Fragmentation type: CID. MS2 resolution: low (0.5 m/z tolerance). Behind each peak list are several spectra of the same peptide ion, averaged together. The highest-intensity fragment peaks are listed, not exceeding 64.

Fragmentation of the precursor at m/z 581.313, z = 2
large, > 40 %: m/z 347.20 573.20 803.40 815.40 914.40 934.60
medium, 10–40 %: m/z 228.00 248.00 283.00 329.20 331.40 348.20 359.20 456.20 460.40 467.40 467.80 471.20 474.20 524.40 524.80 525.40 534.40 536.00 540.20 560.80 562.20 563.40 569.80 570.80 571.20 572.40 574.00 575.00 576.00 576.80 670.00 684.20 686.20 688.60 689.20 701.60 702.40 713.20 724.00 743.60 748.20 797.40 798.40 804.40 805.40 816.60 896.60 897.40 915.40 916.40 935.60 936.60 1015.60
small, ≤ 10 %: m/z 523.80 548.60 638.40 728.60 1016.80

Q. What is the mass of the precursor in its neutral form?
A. From (m/z − 1.00728) × 2 we get 1160.611 Da.

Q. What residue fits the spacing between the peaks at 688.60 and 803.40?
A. The step is 114.80; aspartate (D) has residue mass 115.03 and matches it.

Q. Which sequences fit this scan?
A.
1. GGIMDDLIVTK - 99%

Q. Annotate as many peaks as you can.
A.
- 228.00: b3
- 248.00: y2
- 329.20: y3-H2O
- 347.20: y3
- 359.20: b4
- 456.20: b5-H2O
- 460.40: y4
- 467.80: y8²⁺
- 474.20: b5
- 524.40: y9²⁺
- 571.20: b6-H2O
- 572.40: p-H2O²⁺
- 573.20: y5
- 688.60: y6
- 702.40: b7
- 797.40: b8-H2O
- 803.40: y7
- 804.40: y7 13C
- 815.40: b8
- 816.60: b8 13C
- 914.40: b9
- 915.40: b9 13C
- 934.60: y8
- 935.60: y8 13C
- 1015.60: b10

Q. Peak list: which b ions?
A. b3, b4, b5, b7, b8, b9 and b10.